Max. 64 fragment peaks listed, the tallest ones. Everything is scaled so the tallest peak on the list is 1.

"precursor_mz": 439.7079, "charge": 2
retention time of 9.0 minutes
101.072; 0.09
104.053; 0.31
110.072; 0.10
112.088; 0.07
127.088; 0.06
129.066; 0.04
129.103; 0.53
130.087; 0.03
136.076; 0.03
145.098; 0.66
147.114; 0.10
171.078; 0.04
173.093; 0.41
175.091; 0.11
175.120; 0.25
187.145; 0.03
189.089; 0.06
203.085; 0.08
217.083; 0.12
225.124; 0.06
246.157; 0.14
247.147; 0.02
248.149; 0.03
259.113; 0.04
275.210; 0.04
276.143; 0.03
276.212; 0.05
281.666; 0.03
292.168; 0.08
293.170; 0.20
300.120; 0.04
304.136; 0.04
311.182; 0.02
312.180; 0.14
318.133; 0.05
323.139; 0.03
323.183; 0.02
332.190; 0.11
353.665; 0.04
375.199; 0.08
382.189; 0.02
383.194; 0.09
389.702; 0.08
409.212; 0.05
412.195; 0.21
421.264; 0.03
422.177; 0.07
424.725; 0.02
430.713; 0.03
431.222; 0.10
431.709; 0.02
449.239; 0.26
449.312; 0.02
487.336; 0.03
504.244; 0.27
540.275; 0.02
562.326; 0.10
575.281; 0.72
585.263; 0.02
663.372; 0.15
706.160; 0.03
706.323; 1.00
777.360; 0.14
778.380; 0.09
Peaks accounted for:
175.120: y1
246.157: y2
375.199: y3
504.244: y4
575.281: y5
706.323: y6
353.665: y6²⁺
777.360: y7
173.093: b2
304.136: b3
145.098: a2
175.091: AM-CO internal
203.085: AM internal
104.053: imm M
112.088: imm R-NH3
Likeliest peptide: TAMAEEAR
Conf.: almost certain
Modified residues: none | Explained intensity: 54% | Bonds covered: 7 of 7 | Protein match: Methyl-accepting chemotaxis protein (C3Y92_08820, A0A4P6HJM6) | Observed mass: 877.401 Da | Residues whose order the peaks leave open: none

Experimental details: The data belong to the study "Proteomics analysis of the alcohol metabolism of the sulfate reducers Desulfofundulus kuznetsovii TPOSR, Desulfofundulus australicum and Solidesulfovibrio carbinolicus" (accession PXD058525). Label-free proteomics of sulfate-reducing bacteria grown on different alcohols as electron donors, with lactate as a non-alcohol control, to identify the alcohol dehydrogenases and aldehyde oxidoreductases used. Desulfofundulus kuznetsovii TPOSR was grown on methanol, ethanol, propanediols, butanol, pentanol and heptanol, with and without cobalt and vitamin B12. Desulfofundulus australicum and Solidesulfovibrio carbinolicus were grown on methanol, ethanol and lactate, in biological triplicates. Experimental condition: material: cells; genotype: wild type; treatment: electron donor: methanol; dose: 20 mM; medium: sulfate basal medium with cobalt and vitamin B12; time: mid-exponential phase. The digestion used trypsin. Fragmentation: HCD; instrument: Orbitrap Exploris 480.